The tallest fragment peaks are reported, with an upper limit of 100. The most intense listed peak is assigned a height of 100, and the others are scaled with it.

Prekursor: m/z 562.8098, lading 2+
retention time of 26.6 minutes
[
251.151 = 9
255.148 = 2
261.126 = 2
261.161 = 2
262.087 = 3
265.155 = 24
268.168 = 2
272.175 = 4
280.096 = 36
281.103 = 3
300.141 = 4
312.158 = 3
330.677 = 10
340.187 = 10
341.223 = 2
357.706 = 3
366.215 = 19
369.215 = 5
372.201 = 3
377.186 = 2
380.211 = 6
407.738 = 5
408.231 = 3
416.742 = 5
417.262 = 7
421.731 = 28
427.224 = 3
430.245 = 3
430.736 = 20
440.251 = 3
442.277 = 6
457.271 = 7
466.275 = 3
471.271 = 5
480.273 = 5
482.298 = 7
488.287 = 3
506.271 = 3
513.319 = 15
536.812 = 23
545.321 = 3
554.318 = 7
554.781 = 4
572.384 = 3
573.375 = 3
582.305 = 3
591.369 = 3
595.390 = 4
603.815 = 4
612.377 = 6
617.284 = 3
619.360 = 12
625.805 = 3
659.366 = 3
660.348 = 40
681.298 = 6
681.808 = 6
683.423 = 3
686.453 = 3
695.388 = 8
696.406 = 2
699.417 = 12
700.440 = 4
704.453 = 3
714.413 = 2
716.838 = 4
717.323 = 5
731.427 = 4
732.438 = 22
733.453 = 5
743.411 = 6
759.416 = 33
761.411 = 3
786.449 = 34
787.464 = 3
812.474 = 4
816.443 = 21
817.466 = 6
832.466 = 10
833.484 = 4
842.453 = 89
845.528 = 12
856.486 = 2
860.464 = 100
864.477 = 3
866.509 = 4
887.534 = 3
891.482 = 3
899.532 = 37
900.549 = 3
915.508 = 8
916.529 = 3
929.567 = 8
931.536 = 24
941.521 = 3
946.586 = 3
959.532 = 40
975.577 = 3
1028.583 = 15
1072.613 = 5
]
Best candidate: HLPTGIIITC(cam), toss-up
Precursor neutral mass: 1123.605 Da
Ion assignments: 251.151: b2+, 262.087: y2-H2O+, 280.096: y2+, 506.271: b5+, 619.360: b6+, 704.453: a7+, 732.438: b7+, 759.416: y7-H2O+, 845.528: b8+, 946.586: b9+

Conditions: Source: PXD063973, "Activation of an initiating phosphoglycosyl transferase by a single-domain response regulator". Organism of origin: Myxococcus xanthus DK 1622. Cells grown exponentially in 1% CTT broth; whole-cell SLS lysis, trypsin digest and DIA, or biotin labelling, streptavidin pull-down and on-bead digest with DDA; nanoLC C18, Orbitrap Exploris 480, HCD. Sample conditions: strain: DK1622 background; material: cells. The digest was prepared with trypsin. MS/MS on Orbitrap Exploris 480, fragmentation by HCD.